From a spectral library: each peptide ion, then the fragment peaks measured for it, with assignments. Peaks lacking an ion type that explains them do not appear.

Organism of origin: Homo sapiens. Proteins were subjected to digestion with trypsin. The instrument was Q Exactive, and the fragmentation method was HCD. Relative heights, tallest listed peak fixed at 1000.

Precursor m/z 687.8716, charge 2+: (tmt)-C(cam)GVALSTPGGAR
158.0920[68] = y1-NH3
175.1193[228] = y1
212.1026[57] = int PGG
230.1703[1000] = whole tag
283.1408[77] = int PGGA
362.2068[120] = a1
390.2011[148] = b1
440.2267[203] = y5-NH3
447.2218[120] = b2
457.2505[115] = y5
484.7602[118] = y11-NH3²⁺
518.2938[97] = a3
546.2864[189] = b3
617.3275[213] = b4
645.3293[69] = y7
730.4111[130] = b5
799.4221[69] = b6-H2O
817.4449[136] = b6
900.4797[80] = b7-H2O
918.4942[81] = b7
985.5460[163] = y11
Assignment confidence: confident, 99%